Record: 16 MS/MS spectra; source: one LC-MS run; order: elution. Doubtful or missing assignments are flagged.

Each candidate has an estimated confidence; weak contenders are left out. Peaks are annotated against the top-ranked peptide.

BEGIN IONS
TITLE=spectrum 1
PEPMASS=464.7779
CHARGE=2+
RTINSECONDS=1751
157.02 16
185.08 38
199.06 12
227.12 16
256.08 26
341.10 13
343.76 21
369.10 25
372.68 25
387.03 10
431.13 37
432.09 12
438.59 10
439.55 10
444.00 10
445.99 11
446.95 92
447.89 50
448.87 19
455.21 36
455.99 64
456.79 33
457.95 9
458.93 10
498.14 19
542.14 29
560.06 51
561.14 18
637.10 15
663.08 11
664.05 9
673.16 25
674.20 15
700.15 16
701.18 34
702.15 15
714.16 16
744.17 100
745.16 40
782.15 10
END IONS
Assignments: 431.13 [y4+] | 560.06 [y5+] | 673.16 [y6+] | 744.17 [y7+] | 372.68 [y7++] | 185.08 [b2+] | 256.08 [b3+] | 369.10 [b4+] | 498.14 [b5+] | 782.15 [b8+] | 542.14 [y5-H2O+] | 157.02 [a2+] | 455.99 [precursor-H2O++] | 432.09 [y4+ 13C] | 561.14 [y5+ 13C] | 745.16 [y7+ 13C]
Candidate sequences:
  LAALEGQVK: near certain
Modified residues: none | Formula: C41H73N11O13 | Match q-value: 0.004

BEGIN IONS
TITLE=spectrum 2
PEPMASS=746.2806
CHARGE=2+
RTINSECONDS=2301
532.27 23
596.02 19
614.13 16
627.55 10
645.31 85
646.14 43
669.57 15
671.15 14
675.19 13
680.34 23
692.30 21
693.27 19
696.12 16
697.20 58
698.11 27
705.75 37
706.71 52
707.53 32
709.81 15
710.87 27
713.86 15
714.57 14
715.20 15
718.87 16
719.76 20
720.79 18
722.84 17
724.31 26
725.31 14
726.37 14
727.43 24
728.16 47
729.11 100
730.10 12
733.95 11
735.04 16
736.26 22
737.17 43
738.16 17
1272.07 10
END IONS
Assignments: 696.12 [y6+] | 532.27 [y5-NH3+] | 697.20 [a5+] | 737.17 [precursor-H2O++]
Candidate sequences:
  EC[Carbamidomethyl]QC[Carbamidomethyl]FAM[Oxidation]ESISN: long shot

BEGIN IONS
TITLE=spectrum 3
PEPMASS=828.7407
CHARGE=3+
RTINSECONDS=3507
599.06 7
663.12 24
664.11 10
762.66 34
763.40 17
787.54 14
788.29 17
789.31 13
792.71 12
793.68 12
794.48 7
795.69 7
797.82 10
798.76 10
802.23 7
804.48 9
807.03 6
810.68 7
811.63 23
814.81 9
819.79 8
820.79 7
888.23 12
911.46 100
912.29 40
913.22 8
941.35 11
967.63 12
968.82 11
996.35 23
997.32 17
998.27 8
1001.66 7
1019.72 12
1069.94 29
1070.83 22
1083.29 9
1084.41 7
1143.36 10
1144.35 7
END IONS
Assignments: 911.46 [y17++] | 1069.94 [y20++] | 762.66 [y21+++] | 996.35 [b19++ or y19++]
Candidate sequences:
  VVM[Oxidation]FGLPGAYTGVC[Carbamidomethyl]SAQHVPSYK: very likely
Modified residues: oxidation on M3 and carbamidomethylation on C14 | Formula: C112H170N28O32S2 | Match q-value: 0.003

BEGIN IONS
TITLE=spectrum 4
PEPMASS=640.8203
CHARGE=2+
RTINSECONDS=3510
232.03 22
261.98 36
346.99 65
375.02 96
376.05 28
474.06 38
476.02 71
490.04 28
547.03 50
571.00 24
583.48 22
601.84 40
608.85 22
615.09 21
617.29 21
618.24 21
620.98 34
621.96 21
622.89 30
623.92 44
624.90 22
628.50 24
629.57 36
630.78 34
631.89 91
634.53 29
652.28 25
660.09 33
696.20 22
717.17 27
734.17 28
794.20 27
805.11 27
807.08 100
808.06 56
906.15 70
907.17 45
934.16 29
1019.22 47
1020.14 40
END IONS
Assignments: 232.03 [y2+] | 476.02 [y4+] | 547.03 [y5+] | 660.09 [y6+] | 807.08 [y7+] | 906.15 [y8+] | 1019.22 [y9+] | 261.98 [b2+] | 375.02 [b3+] | 474.06 [b4+] | 620.98 [b5+] | 734.17 [b6+] | 805.11 [b7+] | 934.16 [b8+] | 717.17 [b6-NH3+] | 346.99 [y3+ or a3+] | 631.89 [precursor-H2O++] | 376.05 [b3+ 13C] | 808.06 [y7+ 13C] | 907.17 [y8+ 13C]
Candidate sequences:
  NFLVM[Oxidation]LAEN[Deamidated]GR: near certain
Modified residues: oxidation on M5 and deamidation on N9 | Formula: C55H89N15O18S | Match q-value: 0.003

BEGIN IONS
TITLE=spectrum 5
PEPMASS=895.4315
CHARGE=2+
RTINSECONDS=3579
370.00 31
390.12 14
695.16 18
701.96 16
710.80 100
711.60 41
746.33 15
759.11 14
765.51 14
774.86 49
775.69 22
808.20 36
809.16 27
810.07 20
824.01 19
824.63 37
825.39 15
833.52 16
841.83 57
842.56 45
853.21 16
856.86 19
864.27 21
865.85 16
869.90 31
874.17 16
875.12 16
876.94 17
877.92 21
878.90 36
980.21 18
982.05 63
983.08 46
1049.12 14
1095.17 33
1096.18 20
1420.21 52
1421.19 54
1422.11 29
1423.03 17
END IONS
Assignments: 390.12 [y3+] | 810.07 [y6+] | 982.05 [y8+] | 1095.17 [y9+] | 1420.21 [y12+] | 710.80 [y12++] | 746.33 [y13++] | 774.86 [y14++] | 824.63 [y15++] | 370.00 [b5+] | 695.16 [b8+] | 808.20 [b9+] | 980.21 [b11+] | 983.08 [y8+ 13C] | 1096.18 [y9+ 13C] | 1421.19 [y12+ 13C]
Candidate sequences:
  AAVGAPDILGDC[Carbamidomethyl]P[Oxidation]FSQR: likely

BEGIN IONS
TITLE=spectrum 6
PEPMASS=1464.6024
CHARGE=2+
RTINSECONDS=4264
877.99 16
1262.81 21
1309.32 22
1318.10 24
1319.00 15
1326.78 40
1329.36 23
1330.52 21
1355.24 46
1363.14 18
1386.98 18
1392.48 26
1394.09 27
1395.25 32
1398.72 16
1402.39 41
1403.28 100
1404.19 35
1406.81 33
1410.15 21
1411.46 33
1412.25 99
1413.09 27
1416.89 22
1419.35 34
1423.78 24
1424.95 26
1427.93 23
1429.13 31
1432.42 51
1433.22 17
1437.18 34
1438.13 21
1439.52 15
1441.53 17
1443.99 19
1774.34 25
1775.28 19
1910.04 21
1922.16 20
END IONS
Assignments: 1412.25 [b24++] | 1398.72 [y12+ or y24-H2O++]
Candidate sequences:
  NEELAANYLLDHM[Oxidation]DEFENEDDEGLS: toss-up
  NEELAANYLLDHM[Oxidation]DEFDNEEDEGLS: long shot

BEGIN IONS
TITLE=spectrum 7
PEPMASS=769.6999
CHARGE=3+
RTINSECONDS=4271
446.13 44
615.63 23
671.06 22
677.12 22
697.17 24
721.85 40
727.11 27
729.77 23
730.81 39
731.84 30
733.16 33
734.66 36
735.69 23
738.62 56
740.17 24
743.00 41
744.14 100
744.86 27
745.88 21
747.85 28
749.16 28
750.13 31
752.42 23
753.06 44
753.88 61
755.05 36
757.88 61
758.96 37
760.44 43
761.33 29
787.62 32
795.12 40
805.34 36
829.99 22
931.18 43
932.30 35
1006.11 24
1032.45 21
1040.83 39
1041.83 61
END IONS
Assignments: 446.13 [y4+] | 795.12 [y6+] | 615.63 [y10++] | 744.14 [y13++] | 787.62 [y14++] | 1040.83 [y18++] | 733.16 [b6+] | 1006.11 [b9+] | 931.18 [b16++] | 747.85 [b14-H2O++]
Candidate sequences:
  LITELYSGEAGSYQFW[Oxidation]DPSK: toss-up

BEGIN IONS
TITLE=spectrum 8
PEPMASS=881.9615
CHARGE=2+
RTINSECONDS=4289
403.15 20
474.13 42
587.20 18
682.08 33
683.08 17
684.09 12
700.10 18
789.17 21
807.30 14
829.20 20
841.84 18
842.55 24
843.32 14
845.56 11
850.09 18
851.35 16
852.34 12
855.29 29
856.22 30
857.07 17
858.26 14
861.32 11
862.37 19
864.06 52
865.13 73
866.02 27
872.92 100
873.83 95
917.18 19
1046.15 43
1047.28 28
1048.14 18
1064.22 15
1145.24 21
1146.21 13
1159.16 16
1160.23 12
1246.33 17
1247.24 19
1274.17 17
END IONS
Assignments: 403.15 [y3+] | 474.13 [y4+] | 587.20 [y5+] | 789.17 [y6+] | 917.18 [y7+] | 1046.15 [y8+] | 1145.24 [y9+] | 1246.33 [y10+] | 700.10 [b6-NH3+] | 829.20 [b7-NH3+] | 872.92 [precursor-H2O++] | 1047.28 [y8+ 13C] | 1146.21 [y9+ 13C]
Candidate sequences:
  QQLFTVEQW[Oxidation]LALDR: likely

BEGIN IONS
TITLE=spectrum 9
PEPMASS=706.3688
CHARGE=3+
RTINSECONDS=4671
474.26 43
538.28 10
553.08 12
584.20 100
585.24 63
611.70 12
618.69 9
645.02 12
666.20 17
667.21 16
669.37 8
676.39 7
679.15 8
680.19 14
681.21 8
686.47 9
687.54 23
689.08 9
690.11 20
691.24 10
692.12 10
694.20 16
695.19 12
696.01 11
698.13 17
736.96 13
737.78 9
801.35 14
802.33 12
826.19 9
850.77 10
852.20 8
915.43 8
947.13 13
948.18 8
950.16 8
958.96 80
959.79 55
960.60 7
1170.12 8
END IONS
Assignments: 553.08 [y5+] | 666.20 [y6+] | 947.13 [y9+] | 474.26 [y9++] | 538.28 [y10++] | 611.70 [y11++] | 801.35 [y14++] | 850.77 [y15++] | 915.43 [y16++] | 958.96 [y17++] | 645.02 [b6+] | 1170.12 [b10+] | 826.19 [b15++] | 736.96 [y13++ or y7+] | 948.18 [y9+ 13C]
Candidate sequences:
  SISEVESYFKPLALSFGSR: near certain
Modified residues: none | Formula: C97H149N23O30 | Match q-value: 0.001

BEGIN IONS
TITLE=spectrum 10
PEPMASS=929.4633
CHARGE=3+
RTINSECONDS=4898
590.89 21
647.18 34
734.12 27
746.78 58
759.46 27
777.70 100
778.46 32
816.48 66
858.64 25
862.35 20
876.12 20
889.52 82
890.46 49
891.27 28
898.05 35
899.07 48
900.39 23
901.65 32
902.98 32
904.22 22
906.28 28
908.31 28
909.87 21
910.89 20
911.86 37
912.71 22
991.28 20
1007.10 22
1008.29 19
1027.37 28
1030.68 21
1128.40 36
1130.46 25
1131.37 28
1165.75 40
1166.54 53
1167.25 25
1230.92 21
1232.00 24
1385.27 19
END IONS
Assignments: none made
Candidate sequences: no peptide assigned

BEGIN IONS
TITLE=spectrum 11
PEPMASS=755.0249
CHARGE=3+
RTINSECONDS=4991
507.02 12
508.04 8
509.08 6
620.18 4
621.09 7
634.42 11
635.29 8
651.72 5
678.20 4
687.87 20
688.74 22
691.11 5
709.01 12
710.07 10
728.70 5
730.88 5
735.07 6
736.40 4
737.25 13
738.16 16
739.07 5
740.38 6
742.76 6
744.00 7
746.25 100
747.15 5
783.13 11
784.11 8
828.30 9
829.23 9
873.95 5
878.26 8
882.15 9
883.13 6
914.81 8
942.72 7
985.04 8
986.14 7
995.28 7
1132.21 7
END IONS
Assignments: 621.09 [y5+] | 882.15 [y7+] | 995.28 [y8+] | 651.72 [y11++] | 828.30 [y14++] | 634.42 [b11++] | 914.81 [b16++] | 709.01 [b6+ or y12++] | 883.13 [y7+ 13C]
Candidate sequences:
  [Formyl]-GFFEVTHDVAHLTC[Carbamidomethyl]ADFLR: very likely
Modified residues: formylation on the N-terminus and carbamidomethylation on C14 | Formula: C102H147N27O30S | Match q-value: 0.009

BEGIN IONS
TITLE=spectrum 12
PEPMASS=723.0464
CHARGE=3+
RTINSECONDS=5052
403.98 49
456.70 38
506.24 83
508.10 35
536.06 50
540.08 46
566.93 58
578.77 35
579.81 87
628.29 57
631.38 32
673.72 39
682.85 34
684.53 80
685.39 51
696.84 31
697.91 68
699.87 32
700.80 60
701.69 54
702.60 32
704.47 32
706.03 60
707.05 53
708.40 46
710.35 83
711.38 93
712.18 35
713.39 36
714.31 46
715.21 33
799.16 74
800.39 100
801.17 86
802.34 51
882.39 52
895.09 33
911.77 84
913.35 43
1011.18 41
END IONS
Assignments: 403.98 [y4+] | 566.93 [y5+] | 895.09 [y9+] | 578.77 [y11++] | 628.29 [y12++] | 684.53 [y13++] | 799.16 [b7+] | 579.81 [b10++] | 882.39 [b16++ or y17++]
Candidate sequences:
  YQLPVVVIVFNN[Deamidated]GGVYGGDR: likely

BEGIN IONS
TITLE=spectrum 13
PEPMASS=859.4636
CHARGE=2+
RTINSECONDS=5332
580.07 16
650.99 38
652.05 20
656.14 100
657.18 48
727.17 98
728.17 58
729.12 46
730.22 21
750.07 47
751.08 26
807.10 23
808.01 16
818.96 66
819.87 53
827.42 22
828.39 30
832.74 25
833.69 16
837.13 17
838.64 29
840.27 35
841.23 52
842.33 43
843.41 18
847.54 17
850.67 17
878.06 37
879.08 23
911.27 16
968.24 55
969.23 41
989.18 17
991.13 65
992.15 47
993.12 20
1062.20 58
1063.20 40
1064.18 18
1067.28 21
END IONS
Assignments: 656.14 [y6+] | 727.17 [y7+] | 840.27 [y8+] | 911.27 [y9+] | 968.24 [y10+] | 1067.28 [y11+] | 580.07 [b5+] | 650.99 [b6+] | 750.07 [b7+] | 807.10 [b8+] | 878.06 [b9+] | 1062.20 [b11+] | 652.05 [b6+ 13C] | 657.18 [y6+ 13C] | 728.17 [y7+ 13C] | 751.08 [b7+ 13C] | 879.08 [b9+ 13C] | 969.23 [y10+ 13C] | 1063.20 [b11+ 13C]
Candidate sequences:
  [Formyl]-YAM[Oxidation]LGAVGAIAPEILGK: very likely
Modified residues: formylation on the N-terminus and oxidation on M3 | Formula: C78H128N18O23S | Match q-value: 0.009

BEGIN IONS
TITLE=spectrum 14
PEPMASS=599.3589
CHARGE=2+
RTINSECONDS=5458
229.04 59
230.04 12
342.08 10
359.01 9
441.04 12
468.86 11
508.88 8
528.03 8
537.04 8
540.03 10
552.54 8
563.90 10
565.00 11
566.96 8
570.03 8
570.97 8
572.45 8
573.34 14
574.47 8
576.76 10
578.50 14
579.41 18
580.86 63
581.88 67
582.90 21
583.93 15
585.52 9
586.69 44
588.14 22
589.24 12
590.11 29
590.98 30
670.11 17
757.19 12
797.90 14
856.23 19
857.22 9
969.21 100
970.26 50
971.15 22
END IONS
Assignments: 342.08 [y3+] | 670.11 [y7+] | 757.19 [y8+] | 441.04 [b4+] | 528.03 [b5+] | 856.23 [b9+] | 229.04 [y2+ or b2+] | 969.21 [y10+ or b10+] | 590.11 [precursor-H2O++] | 857.22 [b9+ 13C]
Candidate sequences:
  DLVLSSGALIPL: very likely
Modified residues: none | Formula: C55H96N12O17 | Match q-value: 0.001

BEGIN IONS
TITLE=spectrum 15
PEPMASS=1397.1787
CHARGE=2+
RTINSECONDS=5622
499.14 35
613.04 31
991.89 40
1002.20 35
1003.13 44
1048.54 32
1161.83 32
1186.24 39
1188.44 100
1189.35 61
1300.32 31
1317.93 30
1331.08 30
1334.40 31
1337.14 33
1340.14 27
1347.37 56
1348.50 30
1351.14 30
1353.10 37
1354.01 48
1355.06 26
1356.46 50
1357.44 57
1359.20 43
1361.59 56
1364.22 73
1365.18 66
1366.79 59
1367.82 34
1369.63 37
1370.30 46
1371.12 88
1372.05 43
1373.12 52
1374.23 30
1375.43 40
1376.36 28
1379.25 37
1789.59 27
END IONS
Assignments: none made
Candidate sequences: no peptide assigned

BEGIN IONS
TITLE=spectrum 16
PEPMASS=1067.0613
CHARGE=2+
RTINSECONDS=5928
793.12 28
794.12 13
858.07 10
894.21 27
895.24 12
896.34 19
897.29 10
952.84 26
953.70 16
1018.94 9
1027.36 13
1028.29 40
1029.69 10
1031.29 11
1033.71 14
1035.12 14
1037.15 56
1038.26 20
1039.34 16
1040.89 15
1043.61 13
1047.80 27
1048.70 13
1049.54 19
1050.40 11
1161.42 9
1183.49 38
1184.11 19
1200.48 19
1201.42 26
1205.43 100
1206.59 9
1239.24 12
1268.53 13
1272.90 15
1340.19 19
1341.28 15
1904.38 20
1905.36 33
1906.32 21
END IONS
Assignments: none made
Candidate sequences: no reliable match

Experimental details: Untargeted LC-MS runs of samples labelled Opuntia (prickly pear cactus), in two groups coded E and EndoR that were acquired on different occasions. Protease for the digest: trypsin. Note that fragmentation was by CID. The fragment scans are low resolution (about ±0.5 m/z).